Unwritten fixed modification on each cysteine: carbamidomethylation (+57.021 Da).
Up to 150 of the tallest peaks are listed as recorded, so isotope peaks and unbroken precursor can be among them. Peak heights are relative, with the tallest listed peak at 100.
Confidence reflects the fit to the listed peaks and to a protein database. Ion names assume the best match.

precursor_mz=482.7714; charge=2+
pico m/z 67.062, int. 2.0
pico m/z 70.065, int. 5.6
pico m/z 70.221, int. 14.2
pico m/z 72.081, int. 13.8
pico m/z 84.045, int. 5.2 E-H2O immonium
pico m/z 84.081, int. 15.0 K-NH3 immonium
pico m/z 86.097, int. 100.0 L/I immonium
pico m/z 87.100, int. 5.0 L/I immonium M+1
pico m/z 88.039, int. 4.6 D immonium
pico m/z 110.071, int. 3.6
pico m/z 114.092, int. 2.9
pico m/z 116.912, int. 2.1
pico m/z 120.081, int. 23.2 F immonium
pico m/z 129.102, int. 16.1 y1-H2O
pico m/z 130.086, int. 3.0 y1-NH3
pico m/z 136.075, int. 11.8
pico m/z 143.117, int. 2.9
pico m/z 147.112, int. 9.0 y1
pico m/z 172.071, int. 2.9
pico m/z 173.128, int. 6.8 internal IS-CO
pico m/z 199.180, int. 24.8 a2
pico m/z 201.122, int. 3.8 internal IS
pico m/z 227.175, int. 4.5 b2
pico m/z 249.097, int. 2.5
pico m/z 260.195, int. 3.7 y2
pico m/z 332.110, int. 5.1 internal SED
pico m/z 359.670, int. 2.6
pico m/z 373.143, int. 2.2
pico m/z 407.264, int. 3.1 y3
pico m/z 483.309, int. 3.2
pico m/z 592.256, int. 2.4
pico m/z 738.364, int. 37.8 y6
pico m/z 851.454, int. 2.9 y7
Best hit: IISEDFLK, 98%
PTMs: none
Monoisotopic mass: 963.5277 Da
Precursor mass error: +0.6 ppm
Matched intensity: 79%
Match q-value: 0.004
Source protein: Ribosomal RNA small subunit methyltransferase A (rsmA, A5FLP4)
Order not fixed by the main ion series: S3-D5

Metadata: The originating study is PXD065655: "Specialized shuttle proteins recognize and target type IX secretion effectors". Biological source: Flavobacterium johnsoniae. Sample conditions: strain: CJ1827 (streptomycin-resistant derivative of ATCC 17061); material: cell lysate; medium: Casitone Yeast Extract (CYE); extract: anti-GFP co-immunoprecipitation after DSSO cross-linking. Proteolytic enzyme: trypsin. Source instrument: Q Exactive Plus. The peak lists were processed by MaxQuant, which moves fragments of known charge to their 1+ m/z.